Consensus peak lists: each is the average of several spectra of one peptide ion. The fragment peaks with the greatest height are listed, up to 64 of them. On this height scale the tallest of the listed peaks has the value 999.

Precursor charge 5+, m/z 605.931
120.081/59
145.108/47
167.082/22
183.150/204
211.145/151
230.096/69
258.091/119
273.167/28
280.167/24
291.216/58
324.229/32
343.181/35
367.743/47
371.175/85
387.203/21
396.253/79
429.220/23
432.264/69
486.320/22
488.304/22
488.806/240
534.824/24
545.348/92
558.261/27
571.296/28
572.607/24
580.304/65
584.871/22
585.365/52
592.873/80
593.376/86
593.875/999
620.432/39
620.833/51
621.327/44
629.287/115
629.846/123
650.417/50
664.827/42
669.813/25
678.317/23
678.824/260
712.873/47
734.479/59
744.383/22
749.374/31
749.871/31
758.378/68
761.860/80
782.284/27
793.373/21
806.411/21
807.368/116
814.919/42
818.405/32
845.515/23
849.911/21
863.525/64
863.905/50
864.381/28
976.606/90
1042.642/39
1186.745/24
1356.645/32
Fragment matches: 291.216 -> y1 +K[+144.1021], 620.432 -> y3 +GK[+144.1021], 734.479 -> y4 +N, 367.743 -> y4 2+, 863.525 -> y5 +E, 432.264 -> y5 2+, 976.606 -> y6 +I, 488.806 -> y6 2+, 545.348 -> y7 2+ +I, 1186.745 -> y8 +P, 593.875 -> y8 2+, 396.253 -> y8 3+, 650.417 -> y9 2+ +L, 273.167 -> b1 +[+144.1021]-Q, 629.287 -> b9 2+, 1356.645 -> b10 +V, 678.824 -> b10 2+, 807.368 -> b12 2+ +PC[+57.0215], 863.905 -> b13 2+ +I, 845.515 -> y5-H2O, 584.871 -> y8-H2O 2+, 585.365 -> y8-NH3 2+, 429.220 -> b3-H3PO4, 558.261 -> b4-H3PO4, 782.284 -> b6-H2O, 580.304 -> b9-H3PO4 2+, 669.813 -> b10-H2O 2+, 758.378 -> b12-H3PO4 2+, 814.919 -> b13-H3PO4 2+, 183.150 -> int(LP-CO), 211.145 -> int(LP), 230.096 -> int(PC[+57.0215]-CO), 258.091 -> int(PC[+57.0215]), 324.229 -> int(ILP), 371.175 -> int(PC[+57.0215]I), 387.203 -> int(C[+57.0215]IL), 486.320 -> int(NK[+144.1021]V), 145.108 -> whole tag
Best candidate: [+144.1021]-QSS[+79.9663]EGSANK[+144.1021]VPC[+57.0215]ILPIIENGK[+144.1021]K[+144.1021] (50%) / [+144.1021]-QS[+79.9663]SEGSANK[+144.1021]VPC[+57.0215]ILPIIENGK[+144.1021]K[+144.1021] (35%) / [+144.1021]-QSSEGS[+79.9663]ANK[+144.1021]VPC[+57.0215]ILPIIENGK[+144.1021]K[+144.1021] (15%)
Source protein: ERBB receptor feedback inhibitor 1 (Errfi1, Q99JZ7)
Position in protein: 366-387
Taxon: Mus musculus

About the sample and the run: organism=Mus musculus. Fragmentation type: HCD.